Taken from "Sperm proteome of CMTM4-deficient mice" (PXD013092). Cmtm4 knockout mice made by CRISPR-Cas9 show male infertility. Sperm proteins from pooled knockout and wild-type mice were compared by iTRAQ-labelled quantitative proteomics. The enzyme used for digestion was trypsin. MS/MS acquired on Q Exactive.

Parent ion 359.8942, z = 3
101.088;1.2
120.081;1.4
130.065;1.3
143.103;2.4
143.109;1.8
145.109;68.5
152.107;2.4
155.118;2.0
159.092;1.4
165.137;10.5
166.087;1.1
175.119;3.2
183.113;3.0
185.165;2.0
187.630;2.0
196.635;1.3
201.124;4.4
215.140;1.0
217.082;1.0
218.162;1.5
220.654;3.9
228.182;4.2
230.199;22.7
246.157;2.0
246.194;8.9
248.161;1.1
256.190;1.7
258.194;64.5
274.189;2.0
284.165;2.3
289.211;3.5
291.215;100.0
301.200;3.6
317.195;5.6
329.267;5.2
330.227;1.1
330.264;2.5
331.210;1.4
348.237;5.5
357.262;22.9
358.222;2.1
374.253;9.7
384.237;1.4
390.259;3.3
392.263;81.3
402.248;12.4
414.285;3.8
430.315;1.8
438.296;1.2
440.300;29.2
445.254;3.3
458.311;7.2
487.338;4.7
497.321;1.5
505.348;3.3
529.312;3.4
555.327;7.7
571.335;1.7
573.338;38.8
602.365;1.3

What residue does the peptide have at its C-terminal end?
K, lysine.

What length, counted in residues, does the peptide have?
7 amino acid residues.

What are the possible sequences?
[iTRAQ4plex]-LVTDLTK[iTRAQ4plex]
Conf.: very likely, 90%

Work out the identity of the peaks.
291.215 → y1
392.263 → y2
145.109 → tag ion
258.194 → b1
573.338 → b4
440.300 → b3-H2O
357.262 → b2
230.199 → a1
374.253 → y2-H2O
555.327 → b4-H2O
458.311 → b3
329.267 → a2
487.338 → y3-H2O
201.124 → int VT
505.348 → y3
183.113 → int VT-H2O
187.630 → y2-H2O^2
274.189 → y1-NH3
430.315 → a3
602.365 → y4-H2O
196.635 → y2^2
217.082 → int TD
215.140 → int LT

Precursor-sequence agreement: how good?
The error is -7.2 ppm, given a calculated m/z of 359.8968.

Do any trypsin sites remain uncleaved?
No.